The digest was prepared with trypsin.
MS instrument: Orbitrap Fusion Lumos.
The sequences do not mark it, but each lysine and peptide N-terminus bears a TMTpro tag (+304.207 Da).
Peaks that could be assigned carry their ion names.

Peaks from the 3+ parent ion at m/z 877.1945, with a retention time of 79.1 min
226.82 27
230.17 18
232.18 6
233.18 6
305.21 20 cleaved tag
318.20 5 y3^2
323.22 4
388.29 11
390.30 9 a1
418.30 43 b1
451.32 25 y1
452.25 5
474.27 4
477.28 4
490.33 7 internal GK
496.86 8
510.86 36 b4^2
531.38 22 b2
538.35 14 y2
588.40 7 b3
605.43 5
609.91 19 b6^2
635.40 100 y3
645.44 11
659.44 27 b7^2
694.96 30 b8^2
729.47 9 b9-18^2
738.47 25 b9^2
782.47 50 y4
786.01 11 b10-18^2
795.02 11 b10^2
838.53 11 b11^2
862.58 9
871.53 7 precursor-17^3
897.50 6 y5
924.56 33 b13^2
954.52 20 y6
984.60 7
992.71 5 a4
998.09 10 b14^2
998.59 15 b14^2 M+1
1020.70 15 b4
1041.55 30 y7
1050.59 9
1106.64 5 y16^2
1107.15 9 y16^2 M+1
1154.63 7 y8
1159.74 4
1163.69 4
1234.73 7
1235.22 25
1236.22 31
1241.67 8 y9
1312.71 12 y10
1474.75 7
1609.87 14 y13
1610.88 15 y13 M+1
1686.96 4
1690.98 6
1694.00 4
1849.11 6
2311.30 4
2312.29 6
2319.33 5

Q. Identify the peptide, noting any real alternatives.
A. LIGKPTVASLSGDFPSK, 0.99

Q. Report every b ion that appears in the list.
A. b1, b2, b3, b4, b6, b7, b8, b9, b10, b11, b13 and b14.